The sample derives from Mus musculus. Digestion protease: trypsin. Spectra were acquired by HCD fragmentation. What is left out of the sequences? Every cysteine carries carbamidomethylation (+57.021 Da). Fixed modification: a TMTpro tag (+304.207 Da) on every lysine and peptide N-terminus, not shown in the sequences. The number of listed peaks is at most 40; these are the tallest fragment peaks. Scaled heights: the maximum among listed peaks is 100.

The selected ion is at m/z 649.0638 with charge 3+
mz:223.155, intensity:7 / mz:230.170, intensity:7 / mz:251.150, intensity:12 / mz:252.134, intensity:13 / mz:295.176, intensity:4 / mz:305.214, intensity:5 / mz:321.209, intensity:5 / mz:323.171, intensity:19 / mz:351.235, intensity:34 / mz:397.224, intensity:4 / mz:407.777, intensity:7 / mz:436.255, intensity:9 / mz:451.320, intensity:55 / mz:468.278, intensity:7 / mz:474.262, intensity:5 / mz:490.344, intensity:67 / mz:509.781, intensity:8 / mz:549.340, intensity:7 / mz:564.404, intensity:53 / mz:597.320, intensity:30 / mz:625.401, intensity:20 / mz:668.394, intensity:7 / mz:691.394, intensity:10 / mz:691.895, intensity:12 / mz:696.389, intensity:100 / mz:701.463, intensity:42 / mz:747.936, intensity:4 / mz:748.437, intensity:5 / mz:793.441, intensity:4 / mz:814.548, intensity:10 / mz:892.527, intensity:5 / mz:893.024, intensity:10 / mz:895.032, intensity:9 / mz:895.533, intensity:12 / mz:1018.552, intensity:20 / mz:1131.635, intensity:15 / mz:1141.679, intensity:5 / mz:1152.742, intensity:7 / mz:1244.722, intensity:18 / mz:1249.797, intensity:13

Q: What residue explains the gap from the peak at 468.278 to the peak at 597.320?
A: The spacing of 129.042 matches glutamate (E), whose residue mass is 129.043.

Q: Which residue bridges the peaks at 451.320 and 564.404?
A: The spacing of 113.084 matches leucine or isoleucine (L/I), whose residue mass is 113.084.

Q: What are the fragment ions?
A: 223.155 = int(LH-CO), 251.150 = int(LH), 252.134 = int(PPG), 305.214 = intact tag, 323.171 = int(PPGA), 351.235 = y3²⁺, 407.777 = y4²⁺, 436.255 = int(PPGAL), 451.320 = y1, 468.278 = b1, 549.340 = int(PPGALL), 564.404 = y2, 597.320 = b2, 625.401 = y9²⁺, 668.394 = a3, 691.394 = b10²⁺, 691.895 = b10²⁺ iso1, 696.389 = b3, 701.463 = y3, 747.936 = b11²⁺, 748.437 = b11²⁺ iso1, 793.441 = b4, 814.548 = y4, 1018.552 = b7, 1131.635 = b8, 1152.742 = y8, 1244.722 = b9, 1249.797 = y9

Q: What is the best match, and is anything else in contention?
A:
#1 YEVPPGALLHLK (confidence 0.99)

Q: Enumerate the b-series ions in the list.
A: b1, b2, b3, b4, b7, b8, b9, b10 and b11.

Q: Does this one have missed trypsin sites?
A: No.